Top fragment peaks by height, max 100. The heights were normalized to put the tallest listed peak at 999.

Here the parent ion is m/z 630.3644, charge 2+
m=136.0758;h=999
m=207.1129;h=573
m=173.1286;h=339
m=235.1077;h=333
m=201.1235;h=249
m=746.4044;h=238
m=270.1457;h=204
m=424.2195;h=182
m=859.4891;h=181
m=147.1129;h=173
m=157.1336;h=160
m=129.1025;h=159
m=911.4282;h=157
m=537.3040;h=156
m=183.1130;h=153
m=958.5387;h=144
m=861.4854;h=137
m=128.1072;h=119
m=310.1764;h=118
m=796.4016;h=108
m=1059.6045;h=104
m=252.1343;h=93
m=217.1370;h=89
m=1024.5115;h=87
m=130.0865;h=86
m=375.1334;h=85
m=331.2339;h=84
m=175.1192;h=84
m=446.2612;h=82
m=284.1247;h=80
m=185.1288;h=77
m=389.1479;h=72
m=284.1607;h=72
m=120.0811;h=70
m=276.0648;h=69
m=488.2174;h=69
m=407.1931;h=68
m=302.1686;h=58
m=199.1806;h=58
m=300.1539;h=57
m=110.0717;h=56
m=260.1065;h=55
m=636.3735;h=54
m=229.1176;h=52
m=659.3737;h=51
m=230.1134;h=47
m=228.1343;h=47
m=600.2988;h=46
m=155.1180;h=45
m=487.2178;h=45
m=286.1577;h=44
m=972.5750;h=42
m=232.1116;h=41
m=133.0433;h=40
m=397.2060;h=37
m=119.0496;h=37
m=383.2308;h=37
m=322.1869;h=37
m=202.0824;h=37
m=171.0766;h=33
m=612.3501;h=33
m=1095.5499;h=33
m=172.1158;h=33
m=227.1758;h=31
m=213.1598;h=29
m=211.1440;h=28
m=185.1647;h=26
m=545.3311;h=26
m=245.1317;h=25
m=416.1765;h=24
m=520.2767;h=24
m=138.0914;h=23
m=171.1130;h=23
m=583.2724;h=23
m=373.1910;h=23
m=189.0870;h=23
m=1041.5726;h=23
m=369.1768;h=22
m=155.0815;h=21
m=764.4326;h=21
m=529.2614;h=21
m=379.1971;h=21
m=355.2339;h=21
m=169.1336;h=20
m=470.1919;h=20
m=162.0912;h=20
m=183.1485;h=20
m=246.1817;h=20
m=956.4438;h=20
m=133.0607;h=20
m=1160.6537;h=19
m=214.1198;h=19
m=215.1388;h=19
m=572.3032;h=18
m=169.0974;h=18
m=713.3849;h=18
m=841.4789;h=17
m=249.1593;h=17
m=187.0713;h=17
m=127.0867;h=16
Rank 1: VTSLLSNVDALK, very high
PTMs: none
Theoretical neutral mass: 1258.7133 Da
Mass error: +0.8 ppm
Share of listed intensity explained: 30%
Bond coverage: 10 of 11
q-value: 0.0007
Protein match: Dynactin subunit 2 (LOC118269162, A0A2H1W8L2)
Taxon: Spodoptera frugiperda
Order not shown by the fragments: A10-L11
Ion assignments:
m/z 129.1025: y1-H2O
m/z 130.0865: y1-NH3
m/z 147.1129: y1
m/z 173.1286: a2
m/z 183.1130: b2-H2O
m/z 201.1235: b2
m/z 270.1457: b3-H2O
m/z 284.1607: internal TSL-H2O
m/z 300.1539: internal DAL
m/z 302.1686: internal TSL
m/z 331.2339: y3
m/z 383.2308: b4-H2O
m/z 416.1765: internal SNVD
m/z 446.2612: y4
m/z 545.3311: y5
m/z 659.3737: y6
m/z 746.4044: y7
m/z 841.4789: y8-H2O
m/z 859.4891: y8
m/z 972.5750: y9
m/z 1059.6045: y10
m/z 1160.6537: y11

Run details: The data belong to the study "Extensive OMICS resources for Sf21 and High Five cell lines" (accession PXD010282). The study covers Spodoptera frugiperda and Trichoplusia ni. Experimental condition: strain: Sf21; material: cells; extract: tryptic peptides, high pH reversed-phase prefractionated; method: MaxQuant Andromeda peak list, HCD FTMS. Protease used: trypsin. Where isotope peaks gave a fragment's charge, it was converted to its singly charged m/z.